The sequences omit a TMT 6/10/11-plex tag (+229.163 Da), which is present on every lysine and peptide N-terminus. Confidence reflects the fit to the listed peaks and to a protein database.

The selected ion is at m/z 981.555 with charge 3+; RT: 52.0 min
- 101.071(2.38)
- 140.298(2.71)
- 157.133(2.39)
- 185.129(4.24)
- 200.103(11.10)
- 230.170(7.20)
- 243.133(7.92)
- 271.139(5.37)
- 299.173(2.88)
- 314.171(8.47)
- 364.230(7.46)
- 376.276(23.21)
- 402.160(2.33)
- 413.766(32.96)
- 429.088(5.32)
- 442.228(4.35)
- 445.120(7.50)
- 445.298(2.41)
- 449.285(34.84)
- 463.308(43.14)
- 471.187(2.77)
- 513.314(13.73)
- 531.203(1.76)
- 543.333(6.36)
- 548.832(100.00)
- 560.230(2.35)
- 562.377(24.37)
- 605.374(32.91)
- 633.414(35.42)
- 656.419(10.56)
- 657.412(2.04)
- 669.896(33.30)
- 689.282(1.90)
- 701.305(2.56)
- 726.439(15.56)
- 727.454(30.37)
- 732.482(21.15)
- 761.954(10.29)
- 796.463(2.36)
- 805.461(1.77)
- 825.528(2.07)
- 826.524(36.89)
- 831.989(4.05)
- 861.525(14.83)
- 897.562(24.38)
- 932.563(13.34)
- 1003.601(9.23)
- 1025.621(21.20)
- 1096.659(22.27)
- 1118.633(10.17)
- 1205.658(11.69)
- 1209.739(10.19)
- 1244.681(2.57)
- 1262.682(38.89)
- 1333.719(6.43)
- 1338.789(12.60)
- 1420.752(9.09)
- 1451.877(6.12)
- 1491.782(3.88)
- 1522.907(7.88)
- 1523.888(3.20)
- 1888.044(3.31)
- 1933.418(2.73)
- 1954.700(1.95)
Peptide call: ALELAVAQALELASAGSDAAEVAVSK (prob. 90%)
Theoretical neutral mass: 2941.6378 Da; Order not shown by the fragments: A1-E3
What each peak is: 376.276 = y1, 463.308 = y2, 562.377 = y3, 633.414 = y4, 732.482 = y5, 861.525 = y6, 932.563 = y7, 1003.601 = y8, 1118.633 = y9, 1205.658 = y10, 1262.682 = y11, 1333.719 = y12, 1420.752 = y13, 1491.782 = y14, 543.333 = b3, 656.419 = b4, 727.454 = b5, 826.524 = b6, 897.562 = b7, 1025.621 = b8, 1096.659 = b9, 1209.739 = b10, 1338.789 = b11, 1451.877 = b12, 1522.907 = b13, 445.298 = y2-H2O, 1244.681 = y11-H2O, 157.133 = int. LA-CO, 185.129 = int. LA, 200.103 = int. AQ, 243.133 = int. LE, 271.139 = int. AQA, 299.173 = int. VAQ, 314.171 = int. ELA, 442.228 = int. QALE, 101.071 = immonium Q, 230.170 = whole tag

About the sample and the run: Proteolytic enzyme: trypsin. Precursors were fragmented using HCD.